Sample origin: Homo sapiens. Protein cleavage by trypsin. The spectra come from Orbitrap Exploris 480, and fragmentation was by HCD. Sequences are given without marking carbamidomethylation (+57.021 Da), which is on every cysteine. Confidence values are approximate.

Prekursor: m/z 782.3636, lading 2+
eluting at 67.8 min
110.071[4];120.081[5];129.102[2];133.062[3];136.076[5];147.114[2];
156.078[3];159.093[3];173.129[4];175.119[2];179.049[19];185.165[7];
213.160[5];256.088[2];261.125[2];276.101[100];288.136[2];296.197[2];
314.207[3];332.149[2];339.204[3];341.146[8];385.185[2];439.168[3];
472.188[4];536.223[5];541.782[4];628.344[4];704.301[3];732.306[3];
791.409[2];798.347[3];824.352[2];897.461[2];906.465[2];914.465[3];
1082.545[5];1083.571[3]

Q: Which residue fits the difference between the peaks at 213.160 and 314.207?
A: A residue mass of 101.048, that of threonine (T), matches the observed gap of 101.047.

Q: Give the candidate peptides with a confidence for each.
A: IVTVGSPAGDMPYPC
Posterior probability: 0.99

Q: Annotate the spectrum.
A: 136.076 = immonium Y; 179.049 = y1; 185.165 = a2; 213.160 = b2; 261.125 = internal-PY; 276.101 = y2; 296.197 = b3-H2O; 314.207 = b3; 341.146 = internal-PAGD; 439.168 = y3; 472.188 = internal-PAGDM; 897.461 = b10

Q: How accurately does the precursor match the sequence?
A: The deviation from the calculated m/z of 782.3627 is +1.1 ppm.

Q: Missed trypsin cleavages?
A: Zero missed sites.

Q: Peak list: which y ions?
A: y1, y2 and y3.

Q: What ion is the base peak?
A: At m/z 276.101: y2, corresponding to the last 2 residues (PC), charge 1+.